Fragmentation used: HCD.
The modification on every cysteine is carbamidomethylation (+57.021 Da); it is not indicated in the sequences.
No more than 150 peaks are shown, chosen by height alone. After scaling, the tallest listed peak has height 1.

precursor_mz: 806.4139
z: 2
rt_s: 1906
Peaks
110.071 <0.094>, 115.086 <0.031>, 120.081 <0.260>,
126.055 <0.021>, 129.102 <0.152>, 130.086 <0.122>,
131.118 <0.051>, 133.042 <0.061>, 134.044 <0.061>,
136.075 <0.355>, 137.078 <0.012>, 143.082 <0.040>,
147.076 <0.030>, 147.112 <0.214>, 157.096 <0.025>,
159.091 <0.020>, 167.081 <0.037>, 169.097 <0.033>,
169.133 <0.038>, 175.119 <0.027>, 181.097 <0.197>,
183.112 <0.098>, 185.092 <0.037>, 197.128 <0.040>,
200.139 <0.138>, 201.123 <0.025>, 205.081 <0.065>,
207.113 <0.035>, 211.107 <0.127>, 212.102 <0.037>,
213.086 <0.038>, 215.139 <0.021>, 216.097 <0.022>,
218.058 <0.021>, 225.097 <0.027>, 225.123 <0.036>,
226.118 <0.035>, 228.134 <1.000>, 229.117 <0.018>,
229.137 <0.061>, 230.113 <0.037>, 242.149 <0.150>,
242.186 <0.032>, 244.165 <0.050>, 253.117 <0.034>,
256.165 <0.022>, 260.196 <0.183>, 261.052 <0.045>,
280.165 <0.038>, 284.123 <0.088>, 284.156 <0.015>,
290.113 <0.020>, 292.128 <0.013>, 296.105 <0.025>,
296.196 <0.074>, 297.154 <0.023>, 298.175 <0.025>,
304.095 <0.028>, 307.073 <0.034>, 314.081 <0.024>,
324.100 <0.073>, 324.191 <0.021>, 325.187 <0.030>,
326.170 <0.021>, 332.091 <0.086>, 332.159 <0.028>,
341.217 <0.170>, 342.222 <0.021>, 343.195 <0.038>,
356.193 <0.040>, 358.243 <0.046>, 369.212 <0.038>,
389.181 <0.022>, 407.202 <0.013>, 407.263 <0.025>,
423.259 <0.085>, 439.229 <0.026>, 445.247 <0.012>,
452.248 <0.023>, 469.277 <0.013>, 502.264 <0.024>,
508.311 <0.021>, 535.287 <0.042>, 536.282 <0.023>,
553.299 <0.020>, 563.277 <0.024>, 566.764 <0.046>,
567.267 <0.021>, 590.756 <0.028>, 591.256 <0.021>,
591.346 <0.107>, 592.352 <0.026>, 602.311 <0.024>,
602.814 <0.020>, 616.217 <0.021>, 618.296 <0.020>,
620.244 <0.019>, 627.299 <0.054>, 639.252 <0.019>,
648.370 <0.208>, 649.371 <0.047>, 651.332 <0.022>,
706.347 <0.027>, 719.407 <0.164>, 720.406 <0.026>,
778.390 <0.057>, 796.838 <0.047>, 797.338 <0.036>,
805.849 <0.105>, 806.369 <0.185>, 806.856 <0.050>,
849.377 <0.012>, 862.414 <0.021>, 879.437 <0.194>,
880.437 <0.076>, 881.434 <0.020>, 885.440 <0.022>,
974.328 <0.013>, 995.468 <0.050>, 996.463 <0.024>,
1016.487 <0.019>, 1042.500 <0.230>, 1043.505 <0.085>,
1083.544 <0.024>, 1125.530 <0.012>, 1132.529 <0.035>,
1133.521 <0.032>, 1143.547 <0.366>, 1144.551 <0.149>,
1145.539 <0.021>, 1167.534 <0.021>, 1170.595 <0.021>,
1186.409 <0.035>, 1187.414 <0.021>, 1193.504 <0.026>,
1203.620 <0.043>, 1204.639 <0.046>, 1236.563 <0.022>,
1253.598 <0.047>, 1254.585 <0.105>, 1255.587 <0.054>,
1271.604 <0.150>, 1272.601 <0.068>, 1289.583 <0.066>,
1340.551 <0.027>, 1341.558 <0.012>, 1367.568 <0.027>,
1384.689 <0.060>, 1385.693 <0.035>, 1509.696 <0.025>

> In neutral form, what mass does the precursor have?
Taking the proton mass 1.00728 off the m/z and then multiplying by 2 gives 1610.813 Da.

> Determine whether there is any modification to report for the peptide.
None.

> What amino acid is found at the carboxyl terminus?
That is lysine (K).

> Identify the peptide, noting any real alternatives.
LNIQTYCAGPAYLK
Assignment confidence: 0.99
Other possibilities: none

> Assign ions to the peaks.
129.102 is y1-H2O, 130.086 is y1-NH3, 133.042 is imm C(cam), 136.075 is imm Y, 137.078 is imm Y isotope, 147.112 is y1, 169.097 is int. PA, 200.139 is a2, 211.107 is b2-NH3, 212.102 is int. QT-H2O, 226.118 is int. AGP, 228.134 is b2, 229.137 is b2 isotope, 230.113 is int. QT, 242.149 is int. IQ, 242.186 is y2-H2O, 260.196 is y2, 296.105 is int. YC-CO, 297.154 is int. AGPA, 324.100 is int. YC, 324.191 is b3-NH3, 325.187 is int. IQT-H2O, 332.159 is int. PAY, 341.217 is b3, 342.222 is b3 isotope, 343.195 is int. IQT, 356.193 is int. NIQ, 389.181 is int. GPAY, 423.259 is y3, 445.247 is int. PAYL, 452.248 is b4-NH3, 469.277 is b4, 553.299 is b5-NH3, 563.277 is y10-H2O++, 591.346 is y5, 592.352 is y5 isotope, 627.299 is y11-H2O++, 648.370 is y6, 649.371 is y6 isotope, 719.407 is y7, 720.406 is y7 isotope, 862.414 is y8-NH3, 879.437 is y8, 880.437 is y8 isotope, 881.434 is y8 2nd isotope, 1042.500 is y9, 1043.505 is y9 isotope, 1125.530 is y10-H2O, 1143.547 is y10, 1144.551 is y10 isotope, 1253.598 is y11-H2O, 1254.585 is y11-NH3, 1255.587 is y11-NH3 isotope, 1271.604 is y11, 1272.601 is y11 isotope, 1384.689 is y12, 1385.693 is y12 isotope

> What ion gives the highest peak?
At m/z 228.134: b2, corresponding to the first 2 residues (LN), charge 1+.

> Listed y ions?
y1, y2, y3, y5, y6, y7, y8, y9, y10, y11 and y12.